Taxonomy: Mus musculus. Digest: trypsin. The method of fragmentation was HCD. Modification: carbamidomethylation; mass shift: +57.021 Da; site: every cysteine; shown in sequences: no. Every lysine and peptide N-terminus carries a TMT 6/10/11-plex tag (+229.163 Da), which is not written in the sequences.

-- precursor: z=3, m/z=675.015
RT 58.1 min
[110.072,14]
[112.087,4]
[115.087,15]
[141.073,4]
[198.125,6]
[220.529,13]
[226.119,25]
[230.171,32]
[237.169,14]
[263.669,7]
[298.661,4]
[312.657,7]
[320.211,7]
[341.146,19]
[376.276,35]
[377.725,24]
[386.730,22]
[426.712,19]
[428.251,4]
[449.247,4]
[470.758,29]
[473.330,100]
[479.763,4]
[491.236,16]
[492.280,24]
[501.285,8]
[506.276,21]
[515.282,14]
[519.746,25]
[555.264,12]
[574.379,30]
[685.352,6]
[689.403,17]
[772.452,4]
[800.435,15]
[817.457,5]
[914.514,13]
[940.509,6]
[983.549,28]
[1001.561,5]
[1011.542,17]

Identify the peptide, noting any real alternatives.
ARS[Phospho]LDEGAPQDTPK
Match confidence: very strong, 99%
Alternatives: none found

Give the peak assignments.
- y1, 376.276
- y2, 473.330
- y2²⁺, 237.169
- y3, 574.379
- y4, 689.403
- y5, 817.457
- y6, 914.514
- b3²⁺, 312.657
- b5²⁺, 426.712
- b6²⁺, 491.236
- b7²⁺, 519.746
- b8²⁺, 555.264
- y5-NH3, 800.435
- y6-NH3²⁺, 449.247
- b3-H3PO4²⁺, 263.669
- b4-H3PO4²⁺, 320.211
- b5-H3PO4²⁺, 377.725
- b7-H3PO4, 940.509
- b7-H3PO4²⁺, 470.758
- b8-H3PO4, 1011.542
- b8-H3PO4²⁺, 506.276
- internal PQ-CO, 198.125
- internal PQ, 226.119
- internal PQD, 341.146
- immonium R-NH3, 112.087
- cleaved tag, 230.171